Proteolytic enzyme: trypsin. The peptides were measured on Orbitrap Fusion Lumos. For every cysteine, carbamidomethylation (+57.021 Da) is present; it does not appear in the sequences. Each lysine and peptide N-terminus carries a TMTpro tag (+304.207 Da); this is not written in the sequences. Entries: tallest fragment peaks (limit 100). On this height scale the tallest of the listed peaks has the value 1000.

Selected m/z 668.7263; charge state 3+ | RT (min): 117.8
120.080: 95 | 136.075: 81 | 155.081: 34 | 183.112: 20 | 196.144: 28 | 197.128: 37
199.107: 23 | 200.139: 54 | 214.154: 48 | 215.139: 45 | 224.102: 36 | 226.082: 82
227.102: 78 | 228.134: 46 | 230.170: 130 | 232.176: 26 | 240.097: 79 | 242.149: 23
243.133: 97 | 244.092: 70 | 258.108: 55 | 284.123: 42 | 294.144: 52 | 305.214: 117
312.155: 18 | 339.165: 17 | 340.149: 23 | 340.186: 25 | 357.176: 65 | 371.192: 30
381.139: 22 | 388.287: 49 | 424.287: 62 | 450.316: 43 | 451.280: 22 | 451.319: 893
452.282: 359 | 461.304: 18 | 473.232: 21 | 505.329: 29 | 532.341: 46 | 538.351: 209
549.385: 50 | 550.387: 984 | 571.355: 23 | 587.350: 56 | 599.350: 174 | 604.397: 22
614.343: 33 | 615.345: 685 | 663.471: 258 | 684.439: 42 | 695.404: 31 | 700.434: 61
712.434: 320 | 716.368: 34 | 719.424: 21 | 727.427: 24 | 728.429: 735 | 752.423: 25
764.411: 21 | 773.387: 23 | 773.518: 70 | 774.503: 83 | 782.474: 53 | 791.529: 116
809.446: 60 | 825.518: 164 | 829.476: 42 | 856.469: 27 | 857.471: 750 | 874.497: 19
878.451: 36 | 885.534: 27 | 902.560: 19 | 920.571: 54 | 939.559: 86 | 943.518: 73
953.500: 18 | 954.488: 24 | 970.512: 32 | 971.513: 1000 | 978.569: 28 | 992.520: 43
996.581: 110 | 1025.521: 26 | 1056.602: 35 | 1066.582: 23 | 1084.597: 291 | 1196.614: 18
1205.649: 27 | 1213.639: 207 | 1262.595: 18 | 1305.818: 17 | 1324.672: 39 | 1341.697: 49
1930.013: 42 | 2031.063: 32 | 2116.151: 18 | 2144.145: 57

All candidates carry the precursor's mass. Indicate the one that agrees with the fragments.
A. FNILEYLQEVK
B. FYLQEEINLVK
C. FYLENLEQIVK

C. Matching b and y ions: 5 for A, 8 for B and 13 for C.

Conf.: secure
Peaks accounted for: immonium F 120.08 | immonium Y 136.08 | int(NL-28) 200.14 | int(QI-28) 214.15 | int(LE-28) 215.14 | int(EN-18) 226.08 | int(NL) 228.13 | int(EQ-18) 240.10 | int(QI) 242.15 | int(LE) 243.13 | int(EN) 244.09 | int(EQ) 258.11 | whole tag 305.21 | int(LEN-18) 339.17 | int(LEN) 357.18 | int(LEQ) 371.19 | a1 424.29 | y1 451.32 | b1 452.28 | y2 550.39 | a2 587.35 | b2 615.35 | y3 663.47 | a3 700.43 | b3 728.43 | y4-18 773.52 | y4-17 774.50 | y4 791.53 | a4 829.48 | b4 857.47 | y5-18 902.56 | y5 920.57 | a5 943.52 | b5-18 953.50 | b5-17 954.49 | b5 971.51 | a6 1056.60 | b6-18 1066.58 | b6 1084.60 | b7-17 1196.61 | b7 1213.64 | b8-17 1324.67 | b8 1341.70